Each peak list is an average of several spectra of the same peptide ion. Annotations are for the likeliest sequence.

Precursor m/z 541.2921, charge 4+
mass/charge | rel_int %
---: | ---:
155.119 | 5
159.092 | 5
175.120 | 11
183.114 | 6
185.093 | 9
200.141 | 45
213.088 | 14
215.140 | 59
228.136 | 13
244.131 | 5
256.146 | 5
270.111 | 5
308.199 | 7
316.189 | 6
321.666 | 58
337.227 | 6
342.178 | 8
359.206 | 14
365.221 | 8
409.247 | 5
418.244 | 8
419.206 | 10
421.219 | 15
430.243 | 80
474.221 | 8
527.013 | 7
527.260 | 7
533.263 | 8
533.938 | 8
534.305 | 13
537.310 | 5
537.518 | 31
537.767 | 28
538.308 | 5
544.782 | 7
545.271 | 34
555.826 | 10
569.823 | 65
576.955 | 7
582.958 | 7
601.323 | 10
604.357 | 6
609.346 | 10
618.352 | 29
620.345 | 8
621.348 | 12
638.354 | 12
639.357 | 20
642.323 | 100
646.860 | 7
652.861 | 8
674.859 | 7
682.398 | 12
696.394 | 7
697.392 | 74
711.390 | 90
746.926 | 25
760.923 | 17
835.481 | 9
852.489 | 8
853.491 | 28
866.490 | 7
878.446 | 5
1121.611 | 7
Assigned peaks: y1 +R = 175.120 | y3 +PS = 359.206 | y4 +A = 430.243 | y5 +D = 545.271 | y6 +P = 642.323 | y6^2+ = 321.666 | b7^2+ = 421.219 | b9^2+ +LL = 534.305 | b10^2+ +A = 569.823 | b11^2+ +P = 618.352 | b12^2+ +W = 711.390 | b13^2+ +V = 760.923 | y3-NH3 = 342.178 | y5-H2O = 527.260 | y12-NH3^2+ = 652.861 | b10-NH3 = 1121.611 | b11-H2O^2+ = 609.346 | int(PS) = 185.093 | int(NL-CO) = 200.141 | int(PD) = 213.088 | int(NL) = 228.136 | imm. W = 159.092
Top hit: ADRNLRDLLAPWVPDAPSR 99%
Elemental formula: C95H152N30O28
Share of listed intensity explained: 55%
Cleavages seen: 10 of 18
From protein: UDP-N-acetylmuramoyl-L-alanyl-D-glutamate--2,6-diaminopimelate ligase (murE, P22188)
Taxon: Escherichia coli
Order not shown by the fragments: A1-D7, P17-S18

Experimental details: Sample from Escherichia coli. Peptide fragmentation: HCD.